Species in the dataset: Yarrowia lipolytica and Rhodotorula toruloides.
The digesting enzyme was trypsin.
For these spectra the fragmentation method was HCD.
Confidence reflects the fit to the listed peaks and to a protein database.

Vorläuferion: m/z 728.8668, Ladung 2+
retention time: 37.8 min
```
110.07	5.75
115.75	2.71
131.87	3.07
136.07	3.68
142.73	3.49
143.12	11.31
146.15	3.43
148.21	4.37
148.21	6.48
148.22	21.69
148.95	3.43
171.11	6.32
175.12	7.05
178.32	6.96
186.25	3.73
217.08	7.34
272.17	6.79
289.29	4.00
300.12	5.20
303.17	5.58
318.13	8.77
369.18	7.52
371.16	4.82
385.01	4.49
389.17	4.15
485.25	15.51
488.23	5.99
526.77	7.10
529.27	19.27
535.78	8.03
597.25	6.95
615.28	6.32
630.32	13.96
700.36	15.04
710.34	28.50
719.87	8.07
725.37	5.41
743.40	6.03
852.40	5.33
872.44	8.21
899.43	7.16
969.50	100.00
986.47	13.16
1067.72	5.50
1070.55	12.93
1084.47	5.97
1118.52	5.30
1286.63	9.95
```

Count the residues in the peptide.
It has 13 residues.

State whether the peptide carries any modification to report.
No, none to report.

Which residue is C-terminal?
Arginine [R].

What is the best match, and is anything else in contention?
AVSETPELTPEQR (very strong, 99%)

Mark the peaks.
a2 at 143.12, b2 at 171.11, y1 at 175.12, SE internal at 217.08, SET-H2O internal at 300.12, y2 at 303.17, SET internal at 318.13, b4-H2O at 369.18, y8 2+ at 485.25, b5 at 488.23, y9-H2O 2+ at 526.77, y4 at 529.27, y9 2+ at 535.78, y5 at 630.32, prec-H2O 2+ at 719.87, y6 at 743.40, y7 at 872.44, y8 at 969.50, y9 at 1070.55, y11 at 1286.63

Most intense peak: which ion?
Ion y8 is the peak at m/z 969.50: the last 8 residues (PELTPEQR), charge 1+.

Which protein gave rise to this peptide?
5-demethoxyubiquinone hydroxylase, mitochondrial (FGENESH: predicted gene_8.303, A0A0K3CIW6, Rhodotorula toruloides), residues 72 to 84.

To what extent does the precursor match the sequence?
The deviation from the calculated m/z of 728.8675 is -1.0 ppm.

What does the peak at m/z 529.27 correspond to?
The signal at m/z 529.27 is annotated y4: the last 4 residues (PEQR), charge 1+.